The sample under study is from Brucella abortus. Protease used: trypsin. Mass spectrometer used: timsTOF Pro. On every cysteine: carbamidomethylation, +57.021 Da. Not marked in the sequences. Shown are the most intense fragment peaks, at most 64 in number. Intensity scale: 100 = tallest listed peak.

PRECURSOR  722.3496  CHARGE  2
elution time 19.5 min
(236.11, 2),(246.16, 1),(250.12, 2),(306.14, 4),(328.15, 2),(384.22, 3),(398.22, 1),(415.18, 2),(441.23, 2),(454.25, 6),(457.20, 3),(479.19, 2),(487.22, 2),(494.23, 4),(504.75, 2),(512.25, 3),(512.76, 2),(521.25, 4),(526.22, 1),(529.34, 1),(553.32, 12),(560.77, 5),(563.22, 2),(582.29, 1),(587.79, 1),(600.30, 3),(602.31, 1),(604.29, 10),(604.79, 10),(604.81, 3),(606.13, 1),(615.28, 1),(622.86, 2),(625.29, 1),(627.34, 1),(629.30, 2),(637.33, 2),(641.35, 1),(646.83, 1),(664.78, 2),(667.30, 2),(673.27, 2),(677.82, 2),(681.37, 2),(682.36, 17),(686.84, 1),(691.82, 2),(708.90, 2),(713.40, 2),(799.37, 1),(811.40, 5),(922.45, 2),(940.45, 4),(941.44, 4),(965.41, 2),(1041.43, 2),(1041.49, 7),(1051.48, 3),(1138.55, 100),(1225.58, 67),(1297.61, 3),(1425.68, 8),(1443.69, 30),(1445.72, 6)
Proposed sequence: AFSPTEEEVAHAR (confidence 99%)
Modifications: none | Formula: C62H94N18O22 | Precursor mass error: +3.9 ppm | Share of listed intensity explained: 76% | Taxon: Brucella abortus | Neutral mass: 1442.685 Da
Peaks accounted for:
mz,ion
246.16,y2
306.14,b3
328.15,PTE internal
415.18,SPTE internal
454.25,y4
512.25,y9-H2O++
521.25,y9++
553.32,y5
560.77,y10-H2O++
604.29,y11-H2O++
604.79,y11-H2O++ M+1
615.28,b6-H2O
677.82,y12-H2O++
682.36,y6
686.84,y12++
811.40,y7
940.45,y8
1041.49,y9
1138.55,y10
1225.58,y11
1443.69,parent